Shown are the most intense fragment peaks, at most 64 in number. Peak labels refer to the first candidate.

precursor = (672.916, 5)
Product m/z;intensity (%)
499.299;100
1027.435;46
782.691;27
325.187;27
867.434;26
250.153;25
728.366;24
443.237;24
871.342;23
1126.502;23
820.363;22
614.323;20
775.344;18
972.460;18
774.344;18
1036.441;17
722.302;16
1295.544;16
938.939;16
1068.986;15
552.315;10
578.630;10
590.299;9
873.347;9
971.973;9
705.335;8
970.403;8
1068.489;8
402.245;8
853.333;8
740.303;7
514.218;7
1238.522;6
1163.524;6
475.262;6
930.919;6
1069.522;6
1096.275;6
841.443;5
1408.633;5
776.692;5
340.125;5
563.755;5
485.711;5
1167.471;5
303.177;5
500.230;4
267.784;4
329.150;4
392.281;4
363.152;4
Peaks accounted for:
303.177 → y2+ +QR
402.245 → y3+ +V
499.299 → y4+ +P
250.153 → y4++
614.323 → y5+ +D
728.366 → y6+ +N
841.443 → y7+ +I
938.939 → y16++
1068.489 → y19++ +GAM
340.125 → b3+ +DSH
740.303 → b7+
871.342 → b8+ +M
970.403 → b9+ +V
485.711 → b9++
1027.435 → b10+ +G
514.218 → b10++
1126.502 → b11+ +V
563.755 → b11++
722.302 → b7-H2O+
853.333 → b8-H2O+
1068.986 → y19++ isotope
Rank 1: DSHPMATMVGVVGAMSAFYHDSIDINDPVQR, fairly high, 90%
Modifications: none
Molecular formula: C144H222N40O47S3
Calculated monoisotopic mass: 3359.5373 Da
Explained intensity: 53%
Bonds covered: 14 of 30
Protein match: Citrate synthase (Pden_3716, A1B8D9)
Species: Paracoccus denitrificans
Neutral mass: 3359.544 Da
Order taken from the database: D1-H3, P4-T7, G13-M15, S16-D24, Q30-R31
Likely co-fragmented peptide: INPLNPVDLVIDHSVMIDDFGNPR, charge 4, m/z 673.35; its peaks: b3+ 325.187, y4+ 443.237, b5+ 552.315, y6+ 705.335

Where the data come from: Organism(s): Paracoccus denitrificans SD1. The sample: material: cells. Enzyme used for proteolysis: trypsin. Fragmentation by HCD; spectra measured on Orbitrap Exploris 480.